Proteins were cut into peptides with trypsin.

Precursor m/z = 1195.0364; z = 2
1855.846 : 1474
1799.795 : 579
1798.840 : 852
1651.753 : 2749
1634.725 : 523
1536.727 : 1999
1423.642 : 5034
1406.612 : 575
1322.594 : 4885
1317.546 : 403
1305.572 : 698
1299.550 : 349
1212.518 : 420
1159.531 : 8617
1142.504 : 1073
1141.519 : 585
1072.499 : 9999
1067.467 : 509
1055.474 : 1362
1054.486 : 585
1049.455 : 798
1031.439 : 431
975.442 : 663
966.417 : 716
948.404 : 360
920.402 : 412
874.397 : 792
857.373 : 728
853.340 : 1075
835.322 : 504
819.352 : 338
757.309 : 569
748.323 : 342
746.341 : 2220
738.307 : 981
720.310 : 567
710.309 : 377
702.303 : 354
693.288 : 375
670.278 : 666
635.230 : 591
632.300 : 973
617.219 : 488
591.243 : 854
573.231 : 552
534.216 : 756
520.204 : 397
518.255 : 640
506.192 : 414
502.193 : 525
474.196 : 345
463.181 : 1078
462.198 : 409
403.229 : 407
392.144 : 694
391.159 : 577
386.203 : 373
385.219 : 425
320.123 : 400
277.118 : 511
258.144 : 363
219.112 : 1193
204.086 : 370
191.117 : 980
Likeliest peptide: AFEDAGFDLTYSPTQNNDQQK
Certainty: 0.99
Monoisotopic mass: 2388.0506 Da
Mass error: +3.2 ppm
Matched intensity: 88%
Neutral mass: 2388.058 Da
Peak annotations: 191.117: a2; 219.112: b2; 258.144: y2-NH3; 277.118: internal FE; 320.123: internal GFD; 385.219: y3-H2O; 386.203: y3-NH3; 391.159: internal DAGF; 392.144: internal FED; 403.229: y3; 463.181: b4; 518.255: y4; 534.216: b5; 573.231: b6-H2O; 591.243: b6; 632.300: y5; 670.278: internal PTQNND; 710.309: a7; 738.307: b7; 746.341: y6; 835.322: b8-H2O; 853.340: b8; 857.373: y7-NH3; 874.397: y7; 948.404: b9-H2O; 966.417: b9; 975.442: y8; 1049.455: b10-H2O; 1054.486: y9-H2O; 1055.474: y9-NH3; 1067.467: b10; 1072.499: y9; 1141.519: y10-H2O; 1142.504: y10-NH3; 1159.531: y10; 1212.518: b11-H2O; 1299.550: b12-H2O; 1305.572: y11-NH3; 1322.594: y11; 1406.612: y12-NH3; 1423.642: y12; 1536.727: y13; 1634.725: y14-NH3; 1651.753: y14; 1855.846: y16